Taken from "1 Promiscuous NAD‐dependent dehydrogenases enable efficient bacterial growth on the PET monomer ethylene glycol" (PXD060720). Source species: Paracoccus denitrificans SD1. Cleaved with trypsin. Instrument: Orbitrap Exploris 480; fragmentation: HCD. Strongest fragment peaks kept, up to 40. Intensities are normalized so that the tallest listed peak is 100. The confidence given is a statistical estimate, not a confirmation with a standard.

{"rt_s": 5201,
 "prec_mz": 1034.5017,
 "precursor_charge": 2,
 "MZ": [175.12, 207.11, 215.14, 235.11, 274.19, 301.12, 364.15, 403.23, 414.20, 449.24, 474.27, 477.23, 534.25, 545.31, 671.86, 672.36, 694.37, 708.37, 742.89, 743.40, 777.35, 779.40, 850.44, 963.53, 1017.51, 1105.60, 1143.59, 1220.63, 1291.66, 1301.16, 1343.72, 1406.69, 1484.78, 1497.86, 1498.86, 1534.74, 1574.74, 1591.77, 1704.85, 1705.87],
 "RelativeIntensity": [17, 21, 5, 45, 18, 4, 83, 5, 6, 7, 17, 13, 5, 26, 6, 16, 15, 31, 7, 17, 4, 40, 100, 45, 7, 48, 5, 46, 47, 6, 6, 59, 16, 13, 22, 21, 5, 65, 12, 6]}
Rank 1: YAELGQDADAAIAAYAAEVR
How sure: high, 99%
Matched intensity: 84%
Backbone bonds with an ion: 17 of 19
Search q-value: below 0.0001
From protein: 3-methyl-2-oxobutanoate hydroxymethyltransferase (panB, A1B2L0)
Protein's organism: Paracoccus denitrificans
Observed mass: 2066.989 Da
Annotated peaks:
850.44,y8
364.15,b3
1591.77,y16
1406.69,y14
1105.60,y11
1291.66,y13
1220.63,y12
963.53,y9
235.11,b2
779.40,y7
708.37,y6
545.31,y5
207.11,a2
1534.74,y15
274.19,y2
175.12,y1
474.27,y4
477.23,b4
1704.85,y17
449.24,a4
414.20,int(LGQD)
534.25,b5
403.23,y3
1574.74,y16-NH3
777.35,b7
301.12,int(GQD)